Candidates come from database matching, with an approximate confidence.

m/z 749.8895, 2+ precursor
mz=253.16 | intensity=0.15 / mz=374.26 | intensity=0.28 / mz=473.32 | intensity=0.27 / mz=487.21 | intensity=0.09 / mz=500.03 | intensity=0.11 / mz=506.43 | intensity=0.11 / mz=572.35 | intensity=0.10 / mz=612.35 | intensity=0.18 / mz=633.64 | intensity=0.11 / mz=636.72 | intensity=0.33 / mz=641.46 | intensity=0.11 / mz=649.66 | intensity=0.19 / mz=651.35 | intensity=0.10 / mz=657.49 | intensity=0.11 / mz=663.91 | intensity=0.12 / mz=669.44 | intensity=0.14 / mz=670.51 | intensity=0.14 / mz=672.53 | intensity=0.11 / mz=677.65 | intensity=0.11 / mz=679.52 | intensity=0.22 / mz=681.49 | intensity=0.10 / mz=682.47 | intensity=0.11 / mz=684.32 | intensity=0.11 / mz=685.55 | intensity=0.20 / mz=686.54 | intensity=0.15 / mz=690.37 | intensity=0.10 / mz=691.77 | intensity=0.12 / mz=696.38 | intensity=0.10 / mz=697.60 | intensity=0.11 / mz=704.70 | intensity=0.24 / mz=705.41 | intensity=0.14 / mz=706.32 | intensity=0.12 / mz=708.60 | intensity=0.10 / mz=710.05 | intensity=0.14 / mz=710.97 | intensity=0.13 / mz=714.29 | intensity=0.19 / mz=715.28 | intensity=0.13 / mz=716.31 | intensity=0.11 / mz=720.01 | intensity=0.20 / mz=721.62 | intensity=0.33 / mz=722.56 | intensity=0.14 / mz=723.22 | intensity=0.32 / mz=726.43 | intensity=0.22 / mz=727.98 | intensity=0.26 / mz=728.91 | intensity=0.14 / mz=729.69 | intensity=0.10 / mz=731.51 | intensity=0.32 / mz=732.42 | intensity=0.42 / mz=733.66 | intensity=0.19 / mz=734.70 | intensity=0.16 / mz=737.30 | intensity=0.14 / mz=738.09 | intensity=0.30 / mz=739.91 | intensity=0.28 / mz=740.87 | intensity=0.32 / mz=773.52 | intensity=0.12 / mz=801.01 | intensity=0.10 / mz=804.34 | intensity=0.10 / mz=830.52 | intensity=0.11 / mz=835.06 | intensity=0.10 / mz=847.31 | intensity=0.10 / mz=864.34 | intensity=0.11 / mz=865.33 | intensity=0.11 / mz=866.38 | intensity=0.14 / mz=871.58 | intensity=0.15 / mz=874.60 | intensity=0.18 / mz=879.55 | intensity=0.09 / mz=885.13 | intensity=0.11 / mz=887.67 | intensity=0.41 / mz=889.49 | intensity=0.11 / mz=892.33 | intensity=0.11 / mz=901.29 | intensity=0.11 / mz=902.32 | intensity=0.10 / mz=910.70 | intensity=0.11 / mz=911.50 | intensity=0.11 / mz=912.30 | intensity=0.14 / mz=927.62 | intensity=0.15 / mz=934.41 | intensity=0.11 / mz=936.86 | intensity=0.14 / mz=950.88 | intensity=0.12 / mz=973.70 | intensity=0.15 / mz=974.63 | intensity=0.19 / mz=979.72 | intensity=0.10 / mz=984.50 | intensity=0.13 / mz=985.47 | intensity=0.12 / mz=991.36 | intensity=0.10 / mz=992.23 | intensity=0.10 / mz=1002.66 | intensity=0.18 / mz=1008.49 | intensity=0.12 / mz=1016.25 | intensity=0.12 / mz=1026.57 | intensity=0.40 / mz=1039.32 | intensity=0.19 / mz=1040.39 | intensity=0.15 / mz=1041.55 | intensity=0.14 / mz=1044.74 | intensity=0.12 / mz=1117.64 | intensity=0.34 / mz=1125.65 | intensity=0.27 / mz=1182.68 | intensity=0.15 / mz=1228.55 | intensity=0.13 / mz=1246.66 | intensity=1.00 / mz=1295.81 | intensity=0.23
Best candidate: [+26.0157]-IIEDDGGSNVVGLGK
Posterior probability: 85%
Calculated mass: 1497.7675 Da
Explained intensity: 30%
Bond coverage: 12 of 14
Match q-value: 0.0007
Neutral mass: 1497.764 Da
Fragment assignments:
1246.66: y13
887.67: y10
1026.57: b10
1117.64: y12
740.87: parent-H2O^2
374.26: y4
1125.65: b11
473.32: y5
1295.81: b13
726.43: b7
612.35: b5
1002.66: y11
1182.68: b12
686.54: y7
253.16: b2
669.44: b6
773.52: y8
830.52: y9
572.35: y6
651.35: b6-H2O

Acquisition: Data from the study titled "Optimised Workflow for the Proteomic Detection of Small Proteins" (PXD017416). Source species: Bacillus subtilis subsp. subtilis str. 168. Sample details: strain: 168 trp+; material: cells (intracellular proteins); extract: Lys-C digest; method: LTQ Orbitrap Elite, CID. Fragmentation | CID. Fragments were measured at unit resolution, so match them within 0.5 m/z.